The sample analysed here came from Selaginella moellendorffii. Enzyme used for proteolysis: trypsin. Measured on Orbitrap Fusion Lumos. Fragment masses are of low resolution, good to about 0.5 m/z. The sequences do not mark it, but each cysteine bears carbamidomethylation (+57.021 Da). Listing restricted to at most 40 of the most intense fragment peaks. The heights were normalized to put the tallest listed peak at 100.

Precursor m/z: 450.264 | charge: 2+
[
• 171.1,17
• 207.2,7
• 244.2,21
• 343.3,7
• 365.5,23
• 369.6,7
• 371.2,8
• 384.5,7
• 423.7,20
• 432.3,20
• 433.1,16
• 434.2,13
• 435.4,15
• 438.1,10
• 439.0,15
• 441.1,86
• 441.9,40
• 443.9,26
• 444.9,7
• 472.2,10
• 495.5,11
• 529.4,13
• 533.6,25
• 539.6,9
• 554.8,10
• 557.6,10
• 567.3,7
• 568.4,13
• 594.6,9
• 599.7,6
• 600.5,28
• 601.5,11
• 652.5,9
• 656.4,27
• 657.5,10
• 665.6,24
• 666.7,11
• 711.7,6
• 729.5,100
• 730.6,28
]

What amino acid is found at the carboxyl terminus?
Lysine, K.

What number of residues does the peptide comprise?
It has 9 residues.

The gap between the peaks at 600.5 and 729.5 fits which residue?
That is a gap of 129.0, so it matches glutamate (E) (residue mass 129.0).

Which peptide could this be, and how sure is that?
GIEASVVPK (prob. 99%)

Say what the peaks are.
244.2 (y2); 343.3 (y3); 529.4 (y5); 600.5 (y6); 729.5 (y7); 365.5 (y7++); 171.1 (b2); 371.2 (b4); 656.4 (b7); 441.1 (p-H2O++); 601.5 (y6 isotope); 657.5 (b7 isotope); 730.6 (y7 isotope)